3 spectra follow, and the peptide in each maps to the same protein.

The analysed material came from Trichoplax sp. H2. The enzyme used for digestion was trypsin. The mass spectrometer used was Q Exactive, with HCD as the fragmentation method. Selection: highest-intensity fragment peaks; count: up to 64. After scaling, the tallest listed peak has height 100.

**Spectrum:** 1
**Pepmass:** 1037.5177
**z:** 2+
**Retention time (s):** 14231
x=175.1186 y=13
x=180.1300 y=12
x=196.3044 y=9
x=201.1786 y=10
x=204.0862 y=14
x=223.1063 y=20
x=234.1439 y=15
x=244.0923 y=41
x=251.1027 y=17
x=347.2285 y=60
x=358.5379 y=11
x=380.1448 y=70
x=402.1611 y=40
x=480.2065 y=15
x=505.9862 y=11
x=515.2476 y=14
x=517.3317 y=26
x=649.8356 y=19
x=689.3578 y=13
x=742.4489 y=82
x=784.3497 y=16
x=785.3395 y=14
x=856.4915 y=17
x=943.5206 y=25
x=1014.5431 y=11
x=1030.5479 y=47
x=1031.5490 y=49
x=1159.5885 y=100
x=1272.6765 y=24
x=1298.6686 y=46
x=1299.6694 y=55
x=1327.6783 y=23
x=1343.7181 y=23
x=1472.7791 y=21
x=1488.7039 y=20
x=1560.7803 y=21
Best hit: SANELSEAIESSNPQGILSK 99%
Peaks accounted for: y11 1159.5885 | y7 742.4489 | y3 347.2285 | y10 13C 1031.5490 | y10 1030.5479 | int NE 244.0923 | b4 402.1611 | y5 517.3317 | y9 943.5206 | y12 1272.6765 | y13 1343.7181 | y14 1472.7791 | y8 856.4915 | b8-H2O 784.3497 | y2 234.1439 | b8-NH3 785.3395 | b5 515.2476

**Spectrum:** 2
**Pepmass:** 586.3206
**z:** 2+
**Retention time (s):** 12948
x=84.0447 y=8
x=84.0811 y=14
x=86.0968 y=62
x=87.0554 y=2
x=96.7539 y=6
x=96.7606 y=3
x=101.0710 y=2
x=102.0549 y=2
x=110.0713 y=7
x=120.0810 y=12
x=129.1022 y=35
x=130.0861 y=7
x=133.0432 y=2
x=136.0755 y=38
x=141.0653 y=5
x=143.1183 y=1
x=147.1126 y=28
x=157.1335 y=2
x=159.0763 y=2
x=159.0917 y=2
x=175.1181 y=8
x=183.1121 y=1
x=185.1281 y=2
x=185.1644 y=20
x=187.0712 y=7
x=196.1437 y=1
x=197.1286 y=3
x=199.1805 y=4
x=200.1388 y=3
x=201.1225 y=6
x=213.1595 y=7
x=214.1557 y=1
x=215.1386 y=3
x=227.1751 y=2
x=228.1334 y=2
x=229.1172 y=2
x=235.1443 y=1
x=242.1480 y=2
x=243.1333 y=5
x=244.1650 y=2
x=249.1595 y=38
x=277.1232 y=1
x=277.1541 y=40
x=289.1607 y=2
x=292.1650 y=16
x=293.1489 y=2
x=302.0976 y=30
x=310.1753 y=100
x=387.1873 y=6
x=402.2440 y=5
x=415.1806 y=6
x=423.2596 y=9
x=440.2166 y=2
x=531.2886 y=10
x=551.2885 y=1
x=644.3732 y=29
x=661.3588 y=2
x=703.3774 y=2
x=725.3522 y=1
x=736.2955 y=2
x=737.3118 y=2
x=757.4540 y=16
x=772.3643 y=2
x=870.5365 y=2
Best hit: ADDLLIELNR 99%
Peaks accounted for: L/I immonium 86.0968 | b3 302.0976 | y5 644.3732 | y6 757.4540 | y4 531.2886 | E-H2O immonium 84.0447 | y1 175.1181 | b2 187.0712 | b4 415.1806 | a4 387.1873 | y3 402.2440 | N immonium 87.0554 | a2 159.0763 | E immonium 102.0549 | y7 870.5365 | y2 289.1607

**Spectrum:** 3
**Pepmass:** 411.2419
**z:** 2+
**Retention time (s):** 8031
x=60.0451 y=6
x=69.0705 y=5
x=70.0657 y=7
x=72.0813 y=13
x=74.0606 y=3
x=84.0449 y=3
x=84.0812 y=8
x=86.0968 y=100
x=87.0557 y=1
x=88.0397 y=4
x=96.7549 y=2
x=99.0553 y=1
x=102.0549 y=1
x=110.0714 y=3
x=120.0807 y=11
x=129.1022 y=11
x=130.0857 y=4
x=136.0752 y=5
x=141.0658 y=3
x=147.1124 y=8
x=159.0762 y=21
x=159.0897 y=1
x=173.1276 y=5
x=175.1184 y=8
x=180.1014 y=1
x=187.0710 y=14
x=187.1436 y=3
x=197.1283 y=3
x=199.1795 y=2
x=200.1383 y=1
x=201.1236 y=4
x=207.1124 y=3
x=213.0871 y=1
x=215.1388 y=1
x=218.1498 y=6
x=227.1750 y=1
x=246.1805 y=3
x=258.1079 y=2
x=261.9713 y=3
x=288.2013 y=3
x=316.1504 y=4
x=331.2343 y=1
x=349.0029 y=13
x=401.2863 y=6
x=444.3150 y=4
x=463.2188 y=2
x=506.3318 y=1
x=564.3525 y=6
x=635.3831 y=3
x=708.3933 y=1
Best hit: ISDLFVK 95%
Peaks accounted for: L/I immonium 86.0968 | V immonium 72.0813 | F immonium 120.0807 | y1-H2O 129.1022 | K-NH3 immonium 84.0812 | y1 147.1124 | S immonium 60.0451 | a2 173.1276 | y1-NH3 130.0857 | b2 201.1236 | D immonium 88.0397 | b3 316.1504 | y2 246.1805 | int SDLF 463.2188 | y4 506.3318 | y6 708.3933

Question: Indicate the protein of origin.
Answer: Vinculin (TRIADDRAFT_52110, B3RLT1, Trichoplax adhaerens).

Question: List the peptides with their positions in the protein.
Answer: ADDLLIELNR (178-187), SANELSEAIESSNPQGILSK (497-516), ISDLFVK (763-769).

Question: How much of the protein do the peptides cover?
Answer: covered=37; length=871 residues; coverage=4%